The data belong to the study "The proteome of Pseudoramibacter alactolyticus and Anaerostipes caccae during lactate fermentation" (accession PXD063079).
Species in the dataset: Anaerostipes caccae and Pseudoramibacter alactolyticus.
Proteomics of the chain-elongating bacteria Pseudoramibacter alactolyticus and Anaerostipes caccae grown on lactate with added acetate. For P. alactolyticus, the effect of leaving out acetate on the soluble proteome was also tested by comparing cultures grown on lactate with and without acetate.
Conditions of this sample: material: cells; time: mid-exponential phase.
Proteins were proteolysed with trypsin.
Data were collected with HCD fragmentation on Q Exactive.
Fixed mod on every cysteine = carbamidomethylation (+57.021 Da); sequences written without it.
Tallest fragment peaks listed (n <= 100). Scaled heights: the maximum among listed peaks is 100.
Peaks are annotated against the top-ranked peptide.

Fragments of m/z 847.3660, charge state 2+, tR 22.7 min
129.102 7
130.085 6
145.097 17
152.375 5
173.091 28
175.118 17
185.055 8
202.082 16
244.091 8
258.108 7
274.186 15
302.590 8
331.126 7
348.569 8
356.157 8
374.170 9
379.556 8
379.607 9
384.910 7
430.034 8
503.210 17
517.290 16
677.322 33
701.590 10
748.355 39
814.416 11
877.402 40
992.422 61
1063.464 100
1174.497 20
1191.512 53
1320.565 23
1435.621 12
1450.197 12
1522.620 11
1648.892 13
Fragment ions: a2 at 145.097, b2 at 173.091, y1 at 175.118, SN internal at 202.082, NE internal at 244.091, EQ internal at 258.108, y2 at 274.186, SNE internal at 331.126, b4-18 at 356.157, b4 at 374.170, b5 at 503.210, y4 at 517.290, y5 at 677.322, y6 at 748.355, y7 at 877.402, y8 at 992.422, y9 at 1063.464, y10-17 at 1174.497, y10 at 1191.512, y11 at 1320.565
Top candidate: TASNEQADEACGWVR 0.99
Chemical formula: C68H104N22O27S
Precursor mass error: +0.7 ppm
Matched intensity: 79%
Bonds covered: 11 of 14
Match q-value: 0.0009